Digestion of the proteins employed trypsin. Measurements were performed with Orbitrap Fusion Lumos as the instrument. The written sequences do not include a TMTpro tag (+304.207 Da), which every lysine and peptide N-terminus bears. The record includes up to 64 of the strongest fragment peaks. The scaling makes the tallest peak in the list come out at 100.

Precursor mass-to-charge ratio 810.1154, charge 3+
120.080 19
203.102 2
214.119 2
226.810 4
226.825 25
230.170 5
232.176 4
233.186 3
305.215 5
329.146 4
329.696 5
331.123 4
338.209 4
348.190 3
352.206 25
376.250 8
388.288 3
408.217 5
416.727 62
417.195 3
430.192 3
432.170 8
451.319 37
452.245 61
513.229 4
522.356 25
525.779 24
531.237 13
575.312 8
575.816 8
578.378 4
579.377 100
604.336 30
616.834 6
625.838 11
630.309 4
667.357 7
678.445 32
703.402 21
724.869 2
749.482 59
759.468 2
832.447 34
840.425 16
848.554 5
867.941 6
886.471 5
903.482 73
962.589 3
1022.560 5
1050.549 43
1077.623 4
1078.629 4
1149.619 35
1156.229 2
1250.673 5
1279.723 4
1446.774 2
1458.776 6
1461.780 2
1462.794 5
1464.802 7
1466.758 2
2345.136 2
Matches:
1. AGGNVEAFVTTDNVAVGAK | 99%
Modifications: only the fixed ones
Monoisotopic mass: 2427.3255 Da
Bond coverage: 16 of 18
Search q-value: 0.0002
Residues the ladder does not order: G2-N4
Peak annotations:
y1 451.319
y2 522.356
y3 579.377
y4 678.445
y5 749.482
y6 848.554
y7 962.589
y8 1077.623
y10 1279.723
b1 376.250
b4 604.336
b5 703.402
b6 832.447
b7 903.482
b8 1050.549
b9 1149.619
b10 1250.673
b12 1466.758
a8 1022.560
internal-TT 203.102
internal-NV 214.119
internal-DNV 329.146
internal-TDN 331.123
internal-FVT 348.190
internal-VTTD 417.195
internal-TDNV 430.192
internal-TTDN 432.170
imm F 120.080
cleaved tag 305.215
y8 iso1 1078.629